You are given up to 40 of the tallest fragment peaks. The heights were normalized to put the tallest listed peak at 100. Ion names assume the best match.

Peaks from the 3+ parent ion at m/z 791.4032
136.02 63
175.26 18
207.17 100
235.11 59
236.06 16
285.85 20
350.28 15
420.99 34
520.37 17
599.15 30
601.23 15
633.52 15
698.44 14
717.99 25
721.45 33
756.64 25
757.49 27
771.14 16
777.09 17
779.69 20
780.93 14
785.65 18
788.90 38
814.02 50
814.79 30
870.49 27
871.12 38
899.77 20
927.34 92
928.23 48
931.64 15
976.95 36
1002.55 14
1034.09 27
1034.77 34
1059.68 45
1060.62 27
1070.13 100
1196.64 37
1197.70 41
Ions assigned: {"y1 +R": 175.26, "y5": 601.23, "y8 +SNE": 931.64, "y9 +A": 1002.55, "y10 +G": 1059.68, "y11 +H": 1196.64, "y11++": 599.15, "y14++ +AMI": 756.64, "y15++ +D": 814.02, "y16++ +I": 870.49, "y17++ +L": 927.34, "y18++ +V": 976.95, "y19++ +D": 1034.09, "b2 +AY": 235.11, "b4 +AD": 420.99, "b5 +V": 520.37, "b6 +L": 633.52, "a2": 207.17, "p-H2O+++": 785.65, "immonium Y": 136.02, "y10 13C": 1060.62}
Rank 1: AYADVLIDAMIHGASNEALLER [0.99]
PTMs: none
Chemical formula: C103H166N28O34S
Calculated mass: 2371.1842 Da
Mass error: +1.5 ppm
Backbone bonds with an ion: 13 of 21
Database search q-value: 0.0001
Protein match: DUF1476 family protein (KEC54_06430, A0A1P8QJS1)
Location: 51-72
Measured neutral mass: 2371.188 Da
Order not fixed by the main ion series: A1-Y2, A9-I11, S15-E17, A18-E21

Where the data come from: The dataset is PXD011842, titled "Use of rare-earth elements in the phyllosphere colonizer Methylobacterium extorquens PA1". Taxonomy: Methylorubrum extorquens PA1. Sample conditions: strain: PA1; material: bacterial cells; setting: in planta (Arabidopsis thaliana phyllosphere). The enzyme used for digestion was trypsin. The fragmentation method was HCD, and the measurements were made on Orbitrap Fusion. Low-resolution MS/MS; allow 0.5 m/z on fragment masses.